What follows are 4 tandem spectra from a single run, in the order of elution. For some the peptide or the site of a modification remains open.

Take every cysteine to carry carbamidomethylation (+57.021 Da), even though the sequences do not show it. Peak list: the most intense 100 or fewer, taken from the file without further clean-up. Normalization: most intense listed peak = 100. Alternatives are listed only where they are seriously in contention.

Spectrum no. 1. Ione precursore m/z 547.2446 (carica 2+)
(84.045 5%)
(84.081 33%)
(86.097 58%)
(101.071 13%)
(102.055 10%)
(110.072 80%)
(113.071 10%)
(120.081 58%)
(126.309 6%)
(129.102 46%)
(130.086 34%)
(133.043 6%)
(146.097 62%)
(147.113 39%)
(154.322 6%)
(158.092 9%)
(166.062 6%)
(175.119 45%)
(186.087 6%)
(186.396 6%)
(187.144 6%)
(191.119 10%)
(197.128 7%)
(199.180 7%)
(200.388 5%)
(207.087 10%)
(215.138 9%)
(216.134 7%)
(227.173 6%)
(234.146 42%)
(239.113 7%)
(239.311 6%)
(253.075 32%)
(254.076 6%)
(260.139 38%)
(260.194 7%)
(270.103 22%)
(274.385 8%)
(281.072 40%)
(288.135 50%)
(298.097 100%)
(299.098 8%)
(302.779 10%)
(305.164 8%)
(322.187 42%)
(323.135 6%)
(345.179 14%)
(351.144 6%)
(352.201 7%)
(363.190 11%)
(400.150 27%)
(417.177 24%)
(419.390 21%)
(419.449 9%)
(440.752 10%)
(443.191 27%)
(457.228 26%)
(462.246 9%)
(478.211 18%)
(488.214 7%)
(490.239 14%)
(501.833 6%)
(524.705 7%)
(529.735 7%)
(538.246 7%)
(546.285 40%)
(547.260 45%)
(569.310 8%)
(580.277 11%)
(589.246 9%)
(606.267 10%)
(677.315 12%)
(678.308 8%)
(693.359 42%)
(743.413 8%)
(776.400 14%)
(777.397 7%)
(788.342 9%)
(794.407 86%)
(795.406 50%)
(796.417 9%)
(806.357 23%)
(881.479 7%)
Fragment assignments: 147.113 [y1]; 234.146 [y2]; 363.190 [y3]; 478.211 [y4]; 606.267 [y5]; 677.315 [y6]; 806.357 [y7]; 288.135 [b2]; 417.177 [b3]; 488.214 [b4]; 129.102 [y1-H2O]; 130.086 [y1-NH3]; 216.134 [y2-H2O]; 345.179 [y3-H2O]; 589.246 [y5-NH3]; 788.342 [y7-H2O]; 400.150 [b3-NH3]; 146.097 [a1]; 260.139 [a2]; 538.246 [parent-H2O(2+)]; 443.191 [internal NEAQ]; 84.045 [immonium E-H2O]; 84.081 [immonium K-NH3]; 101.071 [immonium Q]; 102.055 [immonium E]; 120.081 [immonium F]
Leading candidate: [+26.0157]-FNEAQDESK 90%
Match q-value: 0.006

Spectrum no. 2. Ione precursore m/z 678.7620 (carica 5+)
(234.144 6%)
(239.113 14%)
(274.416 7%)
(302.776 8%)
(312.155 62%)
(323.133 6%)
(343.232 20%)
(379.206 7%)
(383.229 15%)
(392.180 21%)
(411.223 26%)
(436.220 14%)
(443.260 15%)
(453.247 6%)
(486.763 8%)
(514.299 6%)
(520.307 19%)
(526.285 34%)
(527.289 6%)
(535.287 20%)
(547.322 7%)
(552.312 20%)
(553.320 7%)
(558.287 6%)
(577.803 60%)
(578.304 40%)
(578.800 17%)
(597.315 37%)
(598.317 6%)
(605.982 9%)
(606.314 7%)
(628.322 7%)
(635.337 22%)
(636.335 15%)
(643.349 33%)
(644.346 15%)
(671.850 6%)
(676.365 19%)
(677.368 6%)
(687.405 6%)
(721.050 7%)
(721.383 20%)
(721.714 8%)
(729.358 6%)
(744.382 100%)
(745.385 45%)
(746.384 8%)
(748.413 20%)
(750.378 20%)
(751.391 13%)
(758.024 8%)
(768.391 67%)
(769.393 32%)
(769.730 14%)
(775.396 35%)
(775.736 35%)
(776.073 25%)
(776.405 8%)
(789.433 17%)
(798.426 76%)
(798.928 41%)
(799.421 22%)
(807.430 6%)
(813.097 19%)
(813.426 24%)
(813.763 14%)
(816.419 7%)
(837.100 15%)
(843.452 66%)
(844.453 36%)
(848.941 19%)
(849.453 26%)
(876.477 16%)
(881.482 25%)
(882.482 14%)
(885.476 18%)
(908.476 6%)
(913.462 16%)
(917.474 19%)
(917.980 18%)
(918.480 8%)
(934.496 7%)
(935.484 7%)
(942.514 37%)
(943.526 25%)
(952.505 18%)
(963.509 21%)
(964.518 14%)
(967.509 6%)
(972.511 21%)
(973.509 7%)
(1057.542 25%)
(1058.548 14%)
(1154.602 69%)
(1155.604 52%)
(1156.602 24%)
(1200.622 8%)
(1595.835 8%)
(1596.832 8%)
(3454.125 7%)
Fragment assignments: no assignments
Leading candidate: none found

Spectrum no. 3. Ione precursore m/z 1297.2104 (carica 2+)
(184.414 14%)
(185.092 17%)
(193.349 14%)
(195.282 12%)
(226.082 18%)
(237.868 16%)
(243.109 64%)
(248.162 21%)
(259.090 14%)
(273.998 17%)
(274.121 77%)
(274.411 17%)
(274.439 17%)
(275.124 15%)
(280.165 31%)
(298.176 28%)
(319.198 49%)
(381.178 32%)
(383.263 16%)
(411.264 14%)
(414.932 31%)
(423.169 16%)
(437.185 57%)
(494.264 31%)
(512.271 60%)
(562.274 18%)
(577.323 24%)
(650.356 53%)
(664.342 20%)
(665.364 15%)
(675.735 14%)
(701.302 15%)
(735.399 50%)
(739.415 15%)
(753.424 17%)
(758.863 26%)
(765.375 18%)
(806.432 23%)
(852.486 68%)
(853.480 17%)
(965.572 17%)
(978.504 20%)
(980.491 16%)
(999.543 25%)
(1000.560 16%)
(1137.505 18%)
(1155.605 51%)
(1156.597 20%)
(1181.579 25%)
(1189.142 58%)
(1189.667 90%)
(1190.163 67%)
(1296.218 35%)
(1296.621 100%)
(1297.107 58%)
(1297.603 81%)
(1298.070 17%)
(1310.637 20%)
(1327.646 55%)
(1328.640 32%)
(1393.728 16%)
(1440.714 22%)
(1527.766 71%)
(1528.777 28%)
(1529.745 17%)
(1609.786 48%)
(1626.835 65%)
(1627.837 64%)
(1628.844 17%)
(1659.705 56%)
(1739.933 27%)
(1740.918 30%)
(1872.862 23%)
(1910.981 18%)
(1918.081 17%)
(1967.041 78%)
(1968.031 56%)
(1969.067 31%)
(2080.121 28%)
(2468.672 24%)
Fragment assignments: 248.162 [y2]; 319.198 [y3]; 650.356 [y6]; 765.375 [y7]; 1155.605 [y10]; 1327.646 [y12]; 664.342 [y12(2+)]; 1440.714 [y13]; 1527.766 [y14]; 1626.835 [y15]; 1739.933 [y16]; 1967.041 [y19]; 2080.121 [y20]; 1189.142 [y23(2+)]; 512.271 [b5]; 852.486 [b9]; 965.572 [b10]; 1310.637 [y12-NH3]; 1609.786 [y15-NH3]; 381.178 [b4-H2O]; 494.264 [b5-H2O]; 185.092 [internal PS]; 280.165 [internal PSI-H2O]; 298.176 [internal PSI]; 383.263 [internal GLIV]; 1328.640 [y12 13C]; 1528.777 [y14 13C]; 1627.837 [y15 13C]; 1628.844 [y15 13C2]; 1968.031 [y19 13C]
Leading candidate: VDPSIIGGLIVSIGDKYVDMSIATK isolated at M+2 99%
Chemical formula: C116H195N27O37S
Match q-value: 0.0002

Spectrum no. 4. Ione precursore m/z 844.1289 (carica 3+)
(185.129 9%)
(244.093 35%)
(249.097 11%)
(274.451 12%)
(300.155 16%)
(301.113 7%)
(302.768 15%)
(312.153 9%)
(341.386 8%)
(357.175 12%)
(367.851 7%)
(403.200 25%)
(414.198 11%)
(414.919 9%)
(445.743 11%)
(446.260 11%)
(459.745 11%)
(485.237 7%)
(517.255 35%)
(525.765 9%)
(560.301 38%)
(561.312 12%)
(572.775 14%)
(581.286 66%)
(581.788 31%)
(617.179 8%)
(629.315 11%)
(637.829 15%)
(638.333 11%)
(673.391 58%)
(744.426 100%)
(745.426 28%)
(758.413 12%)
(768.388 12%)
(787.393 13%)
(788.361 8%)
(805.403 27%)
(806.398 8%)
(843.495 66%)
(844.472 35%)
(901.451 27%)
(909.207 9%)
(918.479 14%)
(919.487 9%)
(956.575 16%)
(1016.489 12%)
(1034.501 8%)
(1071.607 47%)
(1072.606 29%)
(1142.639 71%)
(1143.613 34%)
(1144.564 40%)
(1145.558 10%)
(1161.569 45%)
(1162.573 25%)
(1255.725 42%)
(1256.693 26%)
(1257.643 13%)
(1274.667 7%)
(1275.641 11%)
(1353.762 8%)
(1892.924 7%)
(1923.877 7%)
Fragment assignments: 446.260 [y4]; 560.301 [y5]; 673.391 [y6]; 744.426 [y7]; 956.575 [y9]; 1071.607 [y10]; 1142.639 [y11]; 1255.725 [y12]; 805.403 [b7]; 403.200 [b7(2+)]; 918.479 [b8]; 459.745 [b8(2+)]; 517.255 [b9(2+)]; 1161.569 [b10]; 581.286 [b10(2+)]; 1274.667 [b11]; 637.829 [b11(2+)]; 787.393 [b14(2+)]; 249.097 [b2-NH3]; 788.361 [b7-NH3]; 901.451 [b8-NH3]; 1016.489 [b9-NH3]; 572.775 [b10-NH3(2+)]; 1257.643 [b11-NH3]; 629.315 [b11-NH3(2+)]; 185.129 [internal IA]; 244.093 [internal DQ]; 300.155 [internal IAD]; 301.113 [internal NDA]; 357.175 [internal IDQ]; 414.198 [internal ALND]; 581.788 [b10(2+) 13C]; 638.333 [b11(2+) 13C]; 745.426 [y7 13C]; 919.487 [b8 13C]; 1072.606 [y10 13C]; 1162.573 [b10 13C]
Leading candidate: QHPTLNNIDQIIADLVALNDALK isolated at M+1 99%
Chemical formula: C111H185N31O36
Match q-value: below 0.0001

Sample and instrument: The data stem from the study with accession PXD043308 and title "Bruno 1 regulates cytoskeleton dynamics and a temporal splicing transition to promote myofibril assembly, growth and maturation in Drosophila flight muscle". Sample organism: Drosophila melanogaster. The sample: material: flight muscle. Protease for the digest: trypsin. Instrument used: Q Exactive HF. Fragmentation used: HCD.